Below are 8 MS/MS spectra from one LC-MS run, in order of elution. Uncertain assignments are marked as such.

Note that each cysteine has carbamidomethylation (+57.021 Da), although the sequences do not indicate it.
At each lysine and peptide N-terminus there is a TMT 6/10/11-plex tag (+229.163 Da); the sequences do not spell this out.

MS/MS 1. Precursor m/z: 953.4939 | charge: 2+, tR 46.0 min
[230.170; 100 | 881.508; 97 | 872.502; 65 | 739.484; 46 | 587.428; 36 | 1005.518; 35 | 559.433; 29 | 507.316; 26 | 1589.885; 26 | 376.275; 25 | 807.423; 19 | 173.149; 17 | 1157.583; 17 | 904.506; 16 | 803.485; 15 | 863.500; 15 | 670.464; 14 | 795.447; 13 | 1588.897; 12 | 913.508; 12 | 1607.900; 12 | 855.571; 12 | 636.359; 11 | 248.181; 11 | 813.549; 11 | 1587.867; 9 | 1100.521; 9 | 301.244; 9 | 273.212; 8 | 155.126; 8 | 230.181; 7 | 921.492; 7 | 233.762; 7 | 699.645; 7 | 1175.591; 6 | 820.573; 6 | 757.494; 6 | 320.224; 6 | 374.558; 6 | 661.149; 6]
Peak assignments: 376.28: y1, 507.32: y2, 636.36: y3, 807.42: y5, 1005.52: y7, 587.43: b1, 670.46: b2-CH4SO, 803.49: b3-H3PO4, 559.43: a1, 904.51: precursor-H3PO4++, 921.49: precursor-CH4SO++, 230.17: tag ion
Assignment: KM(ox)S(ph)PTGNEMK
ID confidence: 0.99
Other candidates: n/a
Error: +1.2 ppm
Intensity explained: 42%
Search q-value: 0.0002
Observed mass: 1904.973 Da

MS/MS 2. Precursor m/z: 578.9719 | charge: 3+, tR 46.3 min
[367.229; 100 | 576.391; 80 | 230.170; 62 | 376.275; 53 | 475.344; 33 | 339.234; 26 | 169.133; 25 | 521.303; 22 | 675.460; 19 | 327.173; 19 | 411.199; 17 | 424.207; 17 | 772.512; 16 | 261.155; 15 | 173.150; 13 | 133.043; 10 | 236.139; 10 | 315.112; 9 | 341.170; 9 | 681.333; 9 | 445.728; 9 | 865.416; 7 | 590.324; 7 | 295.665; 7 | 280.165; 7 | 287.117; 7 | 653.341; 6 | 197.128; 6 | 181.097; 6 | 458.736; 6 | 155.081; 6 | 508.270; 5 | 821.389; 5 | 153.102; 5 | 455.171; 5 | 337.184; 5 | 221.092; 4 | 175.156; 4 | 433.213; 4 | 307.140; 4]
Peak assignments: 376.28: y1, 475.34: y2, 576.39: y3, 675.46: y4, 772.51: y5, 367.23: b1, 521.30: b3, 261.16: b3++, 681.33: b4, 341.17: b4++, 865.42: b6-H3PO4, 433.21: b6-H3PO4++, 339.23: a1, 653.34: a4, 155.08: internal PG, 169.13: internal PV-CO, 197.13: internal PV, 315.11: internal PGC, 133.04: imm C(cam), 230.17: tag ion
Assignment: HPGCTT(ph)PVTVK
ID confidence: 0.75
Other candidates: HPGCT(ph)TPVTVK (confidence 0.25)
Positional isomers that this scan does not fully resolve.
Observed mass: 1733.894 Da

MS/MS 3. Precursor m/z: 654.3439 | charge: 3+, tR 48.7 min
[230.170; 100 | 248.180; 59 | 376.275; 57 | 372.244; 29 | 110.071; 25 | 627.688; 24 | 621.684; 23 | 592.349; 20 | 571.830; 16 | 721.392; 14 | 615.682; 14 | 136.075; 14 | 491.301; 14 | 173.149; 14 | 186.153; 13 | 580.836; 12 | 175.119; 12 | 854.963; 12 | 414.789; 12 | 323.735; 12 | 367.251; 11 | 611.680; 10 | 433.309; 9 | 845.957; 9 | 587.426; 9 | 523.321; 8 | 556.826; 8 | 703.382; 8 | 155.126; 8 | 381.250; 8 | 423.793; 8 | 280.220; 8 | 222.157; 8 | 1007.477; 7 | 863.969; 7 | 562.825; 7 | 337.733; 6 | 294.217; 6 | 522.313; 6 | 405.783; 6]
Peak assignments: 376.28: y1, 491.30: y2, 592.35: y3, 721.39: y4, 1007.48: y7, 587.43: b1, 294.22: b1++, 337.73: b2++, 703.38: y4-H2O, 372.24: b3-H3PO4++, 571.83: b7-H3PO4++, 621.68: precursor-H3PO4+++, 230.17: tag ion
Assignment: KSS(ph)LGNDETDK
ID confidence: 0.95
Other candidates: n/a
Error: -1.2 ppm
Intensity explained: 48%
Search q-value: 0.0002
Observed mass: 1960.010 Da

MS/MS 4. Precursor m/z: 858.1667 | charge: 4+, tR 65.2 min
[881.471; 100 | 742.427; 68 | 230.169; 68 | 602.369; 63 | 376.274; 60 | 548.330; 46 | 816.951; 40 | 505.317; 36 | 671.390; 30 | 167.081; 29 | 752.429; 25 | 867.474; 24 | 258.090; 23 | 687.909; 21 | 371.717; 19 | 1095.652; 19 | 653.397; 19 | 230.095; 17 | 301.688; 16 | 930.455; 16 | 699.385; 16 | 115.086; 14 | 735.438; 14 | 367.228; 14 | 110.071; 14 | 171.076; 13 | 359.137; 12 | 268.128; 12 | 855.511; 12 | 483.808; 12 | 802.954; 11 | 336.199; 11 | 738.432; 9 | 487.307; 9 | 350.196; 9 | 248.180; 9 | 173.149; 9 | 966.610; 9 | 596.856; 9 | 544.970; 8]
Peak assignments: 376.27: y1, 505.32: y2, 602.37: y3, 301.69: y3++, 367.23: b1, 966.61: b4, 483.81: b4++, 1095.65: b5, 548.33: b5++, 596.86: b6++, 653.40: b7++, 930.46: b11++, 487.31: y2-H2O, 671.39: y4-H3PO4, 336.20: y4-H3PO4++, 742.43: y5-H3PO4, 371.72: y5-H3PO4++, 855.51: y6-H3PO4, 687.91: b8-H3PO4++, 752.43: b9-H3PO4++, 816.95: b10-H3PO4++, 881.47: b11-H3PO4++, 230.10: internal PC-CO, 258.09: internal PC, 359.14: internal PCT, 110.07: imm H, 230.17: tag ion
Assignment: HIKEEPLS(ph)EEEPCTSTAIAS(ph)PEK
ID confidence: 0.99
Other candidates: n/a
Error: -1.6 ppm
Intensity explained: 82%
Observed mass: 3428.638 Da

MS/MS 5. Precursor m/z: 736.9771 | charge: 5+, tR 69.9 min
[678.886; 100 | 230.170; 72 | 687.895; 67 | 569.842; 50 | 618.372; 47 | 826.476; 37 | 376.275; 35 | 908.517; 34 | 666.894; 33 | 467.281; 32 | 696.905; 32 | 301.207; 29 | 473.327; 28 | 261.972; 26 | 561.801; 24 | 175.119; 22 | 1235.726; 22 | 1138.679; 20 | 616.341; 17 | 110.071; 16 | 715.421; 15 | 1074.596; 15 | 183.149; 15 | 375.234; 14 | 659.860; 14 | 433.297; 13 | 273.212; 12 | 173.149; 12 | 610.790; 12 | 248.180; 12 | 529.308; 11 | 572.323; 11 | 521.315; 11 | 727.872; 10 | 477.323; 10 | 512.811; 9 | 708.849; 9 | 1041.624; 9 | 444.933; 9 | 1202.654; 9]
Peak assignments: 175.12: y1, 375.23: y3, 1041.62: y7, 521.32: y7++, 1138.68: y8, 569.84: y8++, 1235.73: y9, 618.37: y9++, 666.89: y10++, 444.93: y10+++, 715.42: y11++, 610.79: b6++, 561.80: b6-H3PO4++, 708.85: b8-H2O++, 230.17: tag ion
Assignment: S(ph)KGS(ph)LEITESQSADAEPPPPPKPDLSR
ID confidence: 0.85
Other candidates: n/a
Error: +3.7 ppm
Intensity explained: 38%
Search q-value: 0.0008
Observed mass: 3679.849 Da

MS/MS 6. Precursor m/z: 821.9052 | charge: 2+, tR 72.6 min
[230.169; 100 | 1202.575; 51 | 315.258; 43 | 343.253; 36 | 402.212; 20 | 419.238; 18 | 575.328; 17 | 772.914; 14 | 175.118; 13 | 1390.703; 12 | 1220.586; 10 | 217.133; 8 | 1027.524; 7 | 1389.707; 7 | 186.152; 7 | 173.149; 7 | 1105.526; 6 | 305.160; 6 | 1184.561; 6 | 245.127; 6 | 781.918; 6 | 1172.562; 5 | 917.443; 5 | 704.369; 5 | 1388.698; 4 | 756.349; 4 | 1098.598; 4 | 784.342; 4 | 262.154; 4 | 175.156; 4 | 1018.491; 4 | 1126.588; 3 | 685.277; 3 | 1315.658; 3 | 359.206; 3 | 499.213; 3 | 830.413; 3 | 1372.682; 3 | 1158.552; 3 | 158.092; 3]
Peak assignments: 175.12: y1, 419.24: y3, 575.33: y5, 704.37: y6, 343.25: b1, 158.09: y1-NH3, 305.16: y2-NH3, 402.21: y3-NH3, 830.41: y8-H3PO4, 917.44: y9-H3PO4, 499.21: y9-H2O++, 1018.49: y10-H3PO4, 1105.53: y11-H3PO4, 1202.58: y12-H3PO4, 1027.52: b9-H3PO4, 1126.59: b10-H3PO4, 315.26: a1, 772.91: precursor-H3PO4++, 217.13: internal PF-CO, 245.13: internal PF, 230.17: tag ion
Assignment: LPSTSGS(ph)EGVPFR
ID confidence: 0.60
Other candidates: LPSTS(ph)GSEGVPFR (confidence 0.35)
Positional isomers that this scan does not fully resolve.
Observed mass: 1641.796 Da

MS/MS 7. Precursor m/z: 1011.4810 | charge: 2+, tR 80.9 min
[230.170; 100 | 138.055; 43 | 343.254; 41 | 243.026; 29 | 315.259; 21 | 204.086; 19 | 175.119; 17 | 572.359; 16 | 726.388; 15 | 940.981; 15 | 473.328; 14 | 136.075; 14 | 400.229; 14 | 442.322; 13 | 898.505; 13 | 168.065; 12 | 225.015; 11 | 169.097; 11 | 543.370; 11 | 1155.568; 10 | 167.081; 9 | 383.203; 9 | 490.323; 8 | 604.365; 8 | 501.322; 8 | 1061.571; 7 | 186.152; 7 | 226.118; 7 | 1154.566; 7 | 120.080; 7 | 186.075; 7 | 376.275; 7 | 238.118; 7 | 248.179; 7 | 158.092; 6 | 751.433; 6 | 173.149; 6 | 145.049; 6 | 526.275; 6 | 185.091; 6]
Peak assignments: 175.12: y1, 400.23: y3, 343.25: b1, 490.32: b2, 604.37: b4, 751.43: b5, 1154.57: b9, 158.09: y1-NH3, 383.20: y3-NH3, 315.26: a1, 120.08: imm F, 230.17: tag ion, 1155.57: b9 isotope
Assignment: LFGGFNSSDTVTS(ph)PQR
ID confidence: 0.65
Other candidates: LFGGFNSSDT(ph)VTSPQR (confidence 0.15); LFGGFNSSDTVT(ph)SPQR (confidence 0.10)
Positional isomers that this scan does not fully resolve.
Observed mass: 2020.947 Da

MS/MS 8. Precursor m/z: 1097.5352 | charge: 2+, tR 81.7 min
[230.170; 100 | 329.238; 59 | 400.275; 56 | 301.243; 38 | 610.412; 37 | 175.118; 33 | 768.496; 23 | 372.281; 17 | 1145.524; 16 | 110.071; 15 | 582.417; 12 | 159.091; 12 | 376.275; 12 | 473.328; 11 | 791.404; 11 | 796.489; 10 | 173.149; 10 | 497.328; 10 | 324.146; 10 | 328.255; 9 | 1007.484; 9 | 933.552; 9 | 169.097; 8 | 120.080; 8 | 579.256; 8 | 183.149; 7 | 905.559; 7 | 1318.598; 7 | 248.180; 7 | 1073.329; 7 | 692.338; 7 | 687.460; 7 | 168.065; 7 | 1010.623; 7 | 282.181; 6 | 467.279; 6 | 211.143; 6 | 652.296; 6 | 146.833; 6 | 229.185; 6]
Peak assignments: 175.12: y1, 579.26: y5, 692.34: y6, 791.40: y7, 1007.48: y9, 329.24: b1, 400.28: b2, 497.33: b3, 610.41: b4, 796.49: b5, 933.55: b6, 301.24: a1, 372.28: a2, 582.42: a4, 768.50: a5, 905.56: a6, 169.10: internal AP, 183.15: internal PL-CO, 211.14: internal PL, 282.18: internal APL, 324.15: internal WH, 110.07: imm H, 159.09: imm W, 230.17: tag ion
Assignment: VAPLWHSS(ph)SEVISMADR
ID confidence: 0.50
Other candidates: VAPLWHS(ph)SSEVISMADR (confidence 0.45)
Positional isomers that this scan does not fully resolve.
Observed mass: 2193.056 Da

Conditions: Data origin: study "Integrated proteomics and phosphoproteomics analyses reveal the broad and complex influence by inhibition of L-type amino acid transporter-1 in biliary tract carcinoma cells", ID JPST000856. Species of origin: Homo sapiens. Conditions of this sample: strain: HuCCT1; material: biliary tract cancer cells; extract: IMAC phosphopeptide enrichment. The protease used was trypsin. Source instrument: Q Exactive.